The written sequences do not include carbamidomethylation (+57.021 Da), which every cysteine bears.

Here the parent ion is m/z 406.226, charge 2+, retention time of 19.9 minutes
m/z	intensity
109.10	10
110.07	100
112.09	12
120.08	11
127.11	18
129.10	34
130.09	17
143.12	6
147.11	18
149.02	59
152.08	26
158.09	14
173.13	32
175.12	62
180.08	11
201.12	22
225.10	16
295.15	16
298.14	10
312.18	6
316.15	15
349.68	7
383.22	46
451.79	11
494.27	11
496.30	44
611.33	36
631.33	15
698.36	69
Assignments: 175.12 = y1; 312.18 = y2; 383.22 = y3; 496.30 = y4; 611.33 = y5; 698.36 = y6; 349.68 = y6^2+; 201.12 = b2; 316.15 = b3; 158.09 = y1-NH3; 295.15 = y2-NH3; 298.14 = b3-H2O; 173.13 = a2; 110.07 = immonium H; 112.09 = immonium R-NH3
First choice: LSDIAHR (99%)
Modified residues: none
Molecular formula: C34H58N12O11
Bonds covered: 6 of 6
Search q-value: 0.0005
Specificity: one end was not made by the enzyme

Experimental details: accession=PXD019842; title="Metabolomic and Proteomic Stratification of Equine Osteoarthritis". The sample was taken from Equus caballus. Recorded for this sample: material: synovial fluid; extract: ProteoMiner depleted. Proteins were digested with trypsin. MS instrument: Q Exactive.